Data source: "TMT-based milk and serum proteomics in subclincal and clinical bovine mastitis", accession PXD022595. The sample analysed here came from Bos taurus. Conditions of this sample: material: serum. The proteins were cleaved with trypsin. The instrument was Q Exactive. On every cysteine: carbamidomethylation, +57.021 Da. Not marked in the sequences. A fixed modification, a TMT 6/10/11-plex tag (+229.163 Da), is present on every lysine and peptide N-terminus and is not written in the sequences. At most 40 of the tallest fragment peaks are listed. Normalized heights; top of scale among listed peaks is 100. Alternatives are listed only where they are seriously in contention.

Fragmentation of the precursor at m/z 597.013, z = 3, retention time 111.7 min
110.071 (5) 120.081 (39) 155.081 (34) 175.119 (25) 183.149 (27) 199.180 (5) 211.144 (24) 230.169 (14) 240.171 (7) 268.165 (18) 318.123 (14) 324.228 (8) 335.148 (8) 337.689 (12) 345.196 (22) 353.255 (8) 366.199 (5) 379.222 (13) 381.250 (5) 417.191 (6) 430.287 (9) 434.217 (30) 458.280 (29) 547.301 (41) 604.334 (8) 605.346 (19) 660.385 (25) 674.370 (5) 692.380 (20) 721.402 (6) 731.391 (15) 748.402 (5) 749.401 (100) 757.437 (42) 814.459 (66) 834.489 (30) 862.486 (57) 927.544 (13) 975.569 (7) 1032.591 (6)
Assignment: DLFSGLIGPLIVCR
Confidence in the match: confident, 99%
Mods: only the fixed ones
Elemental formula: C79[13C]4H138N19[15N]O21S
Calculated mass: 1788.0171 Da
Explained intensity: 93%
Cleavages seen: 13 of 13
Species: Bos taurus
Ion assignments:
mz,ion
175.119,y1 +R
335.148,y2 +C
434.217,y3 +V
547.301,y4 +I
660.385,y5 +L
757.437,y6 +P
379.222,y6(2+)
814.459,y7 +G
927.544,y8 +I
345.196,b1 +D
458.280,b2 +L
605.346,b3 +F
692.380,b4 +S
749.401,b5 +G
862.486,b6 +L
975.569,b7 +I
1032.591,b8 +G
318.123,y2-NH3
417.191,y3-NH3
674.370,b4-H2O
731.391,b5-H2O
430.287,a2
721.402,a5
834.489,a6
155.081,internal-GP
183.149,internal-PL-CO
211.144,internal-PL
268.165,internal-IGP
324.228,internal-PLI
381.250,internal-LIGP
120.081,immonium F
230.169,whole tag